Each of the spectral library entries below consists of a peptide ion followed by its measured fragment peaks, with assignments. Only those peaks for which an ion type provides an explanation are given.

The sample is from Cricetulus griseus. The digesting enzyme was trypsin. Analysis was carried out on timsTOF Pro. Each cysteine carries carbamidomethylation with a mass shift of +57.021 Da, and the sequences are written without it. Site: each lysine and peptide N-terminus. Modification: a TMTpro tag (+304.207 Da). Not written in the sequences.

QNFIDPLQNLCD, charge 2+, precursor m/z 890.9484
(120.082,2668) (Imm-F)
(213.086,294) (int DP)
(356.195,303) (int LQN)
(407.159,470) (y3+)
(433.274,292) (b1+)
(521.204,339) (y4+)
(547.314,788) (b2+)
(632.239,265) (y5-NH3+)
(649.256,427) (y5+)
(694.384,1923) (b3+)
(779.475,432) (a4+)
(790.438,163) (b4-NH3+)
(807.467,3442) (b4+)
(842.378,226) (y7-NH3+)
(905.475,139) (b5-NH3+)
(922.496,10000) (b5+)
(957.393,181) (y8-NH3+)
(974.423,248) (y8+)
(1019.554,1250) (b6+)
(1132.631,1499) (b7+)
(1260.691,700) (b8+)
(1374.730,2133) (b9+)
(1470.799,332) (b10-NH3+)
(1487.812,2615) (b10+)
(1630.823,269) (b11-NH3+)
Confidence: firm, 99%

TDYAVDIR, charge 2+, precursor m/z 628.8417
(136.077,9729) (Imm-Y)
(175.119,10000) (y1+)
(288.204,5131) (y2+)
(403.224,891) (y3+)
(406.260,397) (b1+)
(502.296,917) (y4+)
(521.286,1570) (b2+)
(656.360,880) (a3+)
(684.351,1924) (b3+)
(736.395,4154) (y6+)
(755.393,3782) (b4+)
(851.422,888) (y7+)
(854.455,549) (b5+)
(969.480,4304) (b6+)
(1256.678,5346) (prec+)
Confidence: firm, 99%